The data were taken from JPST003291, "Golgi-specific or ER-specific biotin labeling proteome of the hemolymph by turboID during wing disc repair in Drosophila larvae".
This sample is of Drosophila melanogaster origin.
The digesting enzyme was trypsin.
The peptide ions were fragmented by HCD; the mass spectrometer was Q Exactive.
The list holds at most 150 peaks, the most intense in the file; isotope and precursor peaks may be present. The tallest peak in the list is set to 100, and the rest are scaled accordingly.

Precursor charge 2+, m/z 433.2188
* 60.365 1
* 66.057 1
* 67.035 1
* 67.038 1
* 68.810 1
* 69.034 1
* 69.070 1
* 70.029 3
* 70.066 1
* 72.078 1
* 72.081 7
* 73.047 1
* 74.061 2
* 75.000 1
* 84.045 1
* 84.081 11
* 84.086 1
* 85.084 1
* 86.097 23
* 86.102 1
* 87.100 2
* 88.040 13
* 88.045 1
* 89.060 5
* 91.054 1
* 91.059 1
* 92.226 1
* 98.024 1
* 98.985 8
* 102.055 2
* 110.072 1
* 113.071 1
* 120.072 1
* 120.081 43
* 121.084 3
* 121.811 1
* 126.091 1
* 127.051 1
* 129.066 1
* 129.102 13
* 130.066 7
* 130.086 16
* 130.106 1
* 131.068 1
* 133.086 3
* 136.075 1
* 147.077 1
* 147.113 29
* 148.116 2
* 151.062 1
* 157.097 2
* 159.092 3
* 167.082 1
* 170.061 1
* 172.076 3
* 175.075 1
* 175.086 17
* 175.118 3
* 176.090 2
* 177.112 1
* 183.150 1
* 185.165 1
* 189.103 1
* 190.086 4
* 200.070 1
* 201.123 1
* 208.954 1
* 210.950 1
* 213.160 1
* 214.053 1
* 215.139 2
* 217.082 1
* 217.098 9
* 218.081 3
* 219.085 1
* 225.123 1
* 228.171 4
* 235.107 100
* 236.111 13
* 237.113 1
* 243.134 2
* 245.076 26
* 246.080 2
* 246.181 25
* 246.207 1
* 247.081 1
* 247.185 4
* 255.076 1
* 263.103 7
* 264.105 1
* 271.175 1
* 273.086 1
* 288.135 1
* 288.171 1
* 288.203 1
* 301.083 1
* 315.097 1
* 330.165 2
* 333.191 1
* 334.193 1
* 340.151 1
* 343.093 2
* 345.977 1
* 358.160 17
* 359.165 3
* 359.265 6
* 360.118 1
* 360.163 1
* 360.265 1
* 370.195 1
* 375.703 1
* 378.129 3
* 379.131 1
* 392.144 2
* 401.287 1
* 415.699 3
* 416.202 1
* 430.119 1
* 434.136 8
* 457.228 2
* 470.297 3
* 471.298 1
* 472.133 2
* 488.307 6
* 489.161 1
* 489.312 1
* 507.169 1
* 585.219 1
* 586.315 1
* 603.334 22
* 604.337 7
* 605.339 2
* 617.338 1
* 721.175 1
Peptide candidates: {"DFDEIVK": "99%"}
Modifications: none | Elemental formula: C39H60N8O14 | Monoisotopic mass: 864.4229 Da | Bonds covered: 6 of 6 | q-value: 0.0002 | Residues the ladder does not order: none
Fragment matches: immonium V at 72.081 | immonium E-H2O at 84.045 | immonium K-NH3 at 84.081 | immonium K-NH3 isotope at 85.084 | immonium L/I at 86.097 | immonium L/I isotope at 87.100 | a1+ at 88.040 | immonium E at 102.055 | immonium F at 120.081 | immonium F isotope at 121.084 | y1-H2O+ at 129.102 | y1-NH3+ at 130.086 | y1-H2O+ isotope at 130.106 | y1+ at 147.113 | y1+ isotope at 148.116 | IV-CO internal at 185.165 | IV internal at 213.160 | EI-CO internal at 215.139 | DE-CO internal at 217.082 | EI-H2O internal at 225.123 | y2-H2O+ at 228.171 | a2+ at 235.107 | a2+ isotope at 236.111 | a2+ 2nd isotope at 237.113 | EI internal at 243.134 | DE internal at 245.076 | DE internal isotope at 246.080 | y2+ at 246.181 | DE internal 2nd isotope at 247.081 | y2+ isotope at 247.185 | b2+ at 263.103 | b2+ isotope at 264.105 | DEI-H2O internal at 340.151 | DEI internal at 358.160 | DEI internal isotope at 359.165 | y3+ at 359.265 | b3-H2O+ at 360.118 | y3+ isotope at 360.265 | y6++ at 375.703 | b3+ at 378.129 | b3+ isotope at 379.131 | FDE internal at 392.144 | DEIV internal at 457.228 | y4-H2O+ at 470.297 | y4-H2O+ isotope at 471.298 | y4+ at 488.307 | b4-H2O+ at 489.161 | y4+ isotope at 489.312 | b4+ at 507.169 | y5+ at 603.334 | y5+ isotope at 604.337 | y5+ 2nd isotope at 605.339